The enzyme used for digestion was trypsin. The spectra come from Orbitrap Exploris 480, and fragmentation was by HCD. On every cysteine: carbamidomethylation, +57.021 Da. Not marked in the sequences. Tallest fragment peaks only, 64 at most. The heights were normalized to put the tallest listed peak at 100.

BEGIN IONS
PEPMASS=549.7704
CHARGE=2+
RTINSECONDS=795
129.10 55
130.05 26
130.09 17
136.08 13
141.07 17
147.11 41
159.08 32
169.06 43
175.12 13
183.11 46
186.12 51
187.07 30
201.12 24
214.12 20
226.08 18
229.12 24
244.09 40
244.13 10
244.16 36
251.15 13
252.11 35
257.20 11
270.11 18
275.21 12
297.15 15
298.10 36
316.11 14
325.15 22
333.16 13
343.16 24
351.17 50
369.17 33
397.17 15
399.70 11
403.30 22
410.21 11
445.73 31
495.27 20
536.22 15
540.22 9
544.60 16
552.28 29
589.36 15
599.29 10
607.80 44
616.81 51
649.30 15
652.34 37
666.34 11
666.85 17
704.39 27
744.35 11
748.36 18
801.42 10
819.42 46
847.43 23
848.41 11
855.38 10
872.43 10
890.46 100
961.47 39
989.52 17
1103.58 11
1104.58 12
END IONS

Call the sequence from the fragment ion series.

The 2+ precursor ion, m/z 549.7704, has neutral mass 1097.526 Da.

y series read C-terminus first; origin at water plus a proton (19.018):
y1 147.11: +128.09 = K
y? 536.22: +389.11 = a gap, left open
y? 649.30: +113.08 = L/I
y? 748.36: +99.06 = V
y? 847.43: +99.07 = V
y? 961.47: +114.04 = N
From the last y ion to the whole peptide (MH+): 137.06 = H

Sequence with mass gaps: HNVVL(389.11 Da)K. Read L as L or I.

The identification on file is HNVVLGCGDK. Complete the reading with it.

GC[Carbamidomethyl]GD accounts for the 389.11 gap (calc. 389.101).
Total: 1097.529 Da calculated, 1097.526 Da from the precursor.

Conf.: 99%
Matched peaks:
| m/z | ion |
|---|---|
| 129.10 | y1-H2O |
| 147.11 | y1 |
| 961.47 | y9 |
| 252.11 | b2 |
| 847.43 | y8 |
| 325.15 | y6++ |
| 748.36 | y7 |
| 130.09 | y1-NH3 |
| 649.30 | y6 |
| 536.22 | y5 |
| 333.16 | b3-H2O |
| 244.13 | y2-H2O |